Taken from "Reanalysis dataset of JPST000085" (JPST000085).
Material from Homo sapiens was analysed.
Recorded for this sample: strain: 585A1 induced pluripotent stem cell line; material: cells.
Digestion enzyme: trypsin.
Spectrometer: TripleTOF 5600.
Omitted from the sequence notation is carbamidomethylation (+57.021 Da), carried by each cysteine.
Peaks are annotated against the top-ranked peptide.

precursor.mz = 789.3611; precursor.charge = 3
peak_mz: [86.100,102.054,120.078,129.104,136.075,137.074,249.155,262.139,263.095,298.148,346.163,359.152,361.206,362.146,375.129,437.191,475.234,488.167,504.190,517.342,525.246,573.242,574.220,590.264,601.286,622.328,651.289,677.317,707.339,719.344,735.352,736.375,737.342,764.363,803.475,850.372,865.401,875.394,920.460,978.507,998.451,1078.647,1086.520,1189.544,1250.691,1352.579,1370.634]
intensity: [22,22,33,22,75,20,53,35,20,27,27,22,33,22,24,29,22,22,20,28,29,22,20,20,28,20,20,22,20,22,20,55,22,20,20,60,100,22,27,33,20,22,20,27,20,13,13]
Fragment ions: 120.078 is imm. F, 129.104 is y1-H2O, 136.075 is imm. Y, 249.155 is a2, 262.139 is y2, 361.206 is y3, 437.191 is b3, 475.234 is int. NFNV, 622.328 is y5, 719.344 is y6-NH3, 735.352 is b7, 736.375 is y6, 850.372 is b8, 865.401 is y7, 978.507 is y8, 1189.544 is y10-NH3
Likeliest peptide: YLCAGAVDFYNNLENFNVDK (confidence 0.90)
Modifications: only the fixed ones
Formula: C106H152N26O34S
Theoretical neutral mass: 2365.0685 Da
Precursor error: -3.0 ppm
Share of listed intensity explained: 49%
Backbone bonds with an ion: 9 of 19
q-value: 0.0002
From protein: Glycogen [starch] synthase, muscle (GYS1, P13807)
Protein positions: 212-231
Species: Homo sapiens
Precursor neutral mass: 2365.061 Da
Order not fixed by the main ion series: Y1-C3, A4-V7, F9-N12, F16-N17, D19-K20